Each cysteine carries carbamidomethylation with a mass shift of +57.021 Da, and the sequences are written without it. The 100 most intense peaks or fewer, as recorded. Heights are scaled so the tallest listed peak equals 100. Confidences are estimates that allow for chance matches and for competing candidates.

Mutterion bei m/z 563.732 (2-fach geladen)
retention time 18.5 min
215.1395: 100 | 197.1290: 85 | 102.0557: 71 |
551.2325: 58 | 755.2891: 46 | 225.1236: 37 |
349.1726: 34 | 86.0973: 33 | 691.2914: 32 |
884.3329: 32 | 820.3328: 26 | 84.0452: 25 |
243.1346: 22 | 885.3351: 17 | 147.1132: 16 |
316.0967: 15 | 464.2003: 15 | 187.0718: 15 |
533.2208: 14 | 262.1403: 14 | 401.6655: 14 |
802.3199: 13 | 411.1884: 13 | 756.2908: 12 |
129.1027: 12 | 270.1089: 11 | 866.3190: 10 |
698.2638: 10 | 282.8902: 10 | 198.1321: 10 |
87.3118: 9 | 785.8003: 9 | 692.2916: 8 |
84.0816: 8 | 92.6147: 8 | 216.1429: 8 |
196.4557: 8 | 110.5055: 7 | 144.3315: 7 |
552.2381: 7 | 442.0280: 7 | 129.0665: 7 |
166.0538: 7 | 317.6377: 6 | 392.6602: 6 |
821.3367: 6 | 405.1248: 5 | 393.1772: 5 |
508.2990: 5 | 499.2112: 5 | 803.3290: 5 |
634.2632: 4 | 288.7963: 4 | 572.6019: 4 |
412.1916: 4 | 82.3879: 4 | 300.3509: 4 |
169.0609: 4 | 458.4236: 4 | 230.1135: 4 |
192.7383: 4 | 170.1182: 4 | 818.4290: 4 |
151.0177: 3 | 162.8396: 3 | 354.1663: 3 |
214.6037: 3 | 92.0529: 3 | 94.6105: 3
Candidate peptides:
#1 ELEGM[+15.9949]SDSDK [almost certain, 99%]
Formula: C43H71N11O22S | Protein match: Desmoplakin b (LOC115591463, A0A671W225) | Organism: Sparus aurata | Neutral mass: 1125.449 Da | Residues whose order the peaks leave open: none
What each peak is: 147.1132 y1 +K; 262.1403 y2 +D; 349.1726 y3 +S; 464.2003 y4 +D; 551.2325 y5 +S; 698.2638 y6 +M[+15.9949]; 755.2891 y7 +G; 884.3329 y8 +E; 499.2112 y9++ +L; 243.1346 b2 +EL; 129.1027 y1-H2O; 533.2208 y5-H2O; 691.2914 y7-CH4SO; 820.3328 y8-CH4SO; 866.3190 y8-H2O; 225.1236 b2-H2O; 354.1663 b3-H2O; 411.1884 b4-H2O; 102.0557 a1; 215.1395 a2; 169.0609 internal EG-H2O; 187.0718 internal EG; 405.1248 internal SDSD; 84.0452 Imm-E-H2O; 84.0816 Imm-K-NH3; 86.0973 Imm-L/I; 216.1429 a2 isotope; 412.1916 b4-H2O isotope; 552.2381 y5 isotope; 692.2916 y7-CH4SO isotope; 756.2908 y7 isotope; 821.3367 y8-CH4SO isotope; 885.3351 y8 isotope

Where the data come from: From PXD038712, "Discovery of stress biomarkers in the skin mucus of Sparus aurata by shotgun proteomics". This one is from Sparus aurata. Recorded for this sample: material: skin mucus; treatment: hypoxia. Digestion protease: trypsin. Acquisition was done on Q Exactive.